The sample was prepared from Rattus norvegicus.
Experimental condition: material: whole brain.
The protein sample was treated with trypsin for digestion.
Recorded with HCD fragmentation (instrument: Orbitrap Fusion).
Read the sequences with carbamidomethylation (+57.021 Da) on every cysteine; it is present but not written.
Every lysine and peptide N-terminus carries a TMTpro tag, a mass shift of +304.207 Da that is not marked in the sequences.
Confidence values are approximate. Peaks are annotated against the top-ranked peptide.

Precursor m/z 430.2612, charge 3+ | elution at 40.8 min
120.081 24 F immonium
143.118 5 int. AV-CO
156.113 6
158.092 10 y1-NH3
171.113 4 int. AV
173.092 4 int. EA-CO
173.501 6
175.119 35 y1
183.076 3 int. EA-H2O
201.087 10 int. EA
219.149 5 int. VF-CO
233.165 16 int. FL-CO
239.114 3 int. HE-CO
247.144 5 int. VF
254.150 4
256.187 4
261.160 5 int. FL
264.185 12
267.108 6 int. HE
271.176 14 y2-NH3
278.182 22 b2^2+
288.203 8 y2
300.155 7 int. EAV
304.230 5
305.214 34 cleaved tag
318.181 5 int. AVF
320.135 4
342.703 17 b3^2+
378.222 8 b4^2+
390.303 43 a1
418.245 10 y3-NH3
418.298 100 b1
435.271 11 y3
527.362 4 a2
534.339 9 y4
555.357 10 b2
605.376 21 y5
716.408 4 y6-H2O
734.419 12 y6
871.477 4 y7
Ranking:
* LHEAVFLR 0.99
Modifications: only the fixed ones
Molecular formula: C54[13C]7H98N14[15N]2O14
Theoretical neutral mass: 1287.7624 Da
Mass error: -0.5 ppm
Intensity explained: 92%
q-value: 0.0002
Measured neutral mass: 1287.762 Da
Residues whose order the peaks leave open: none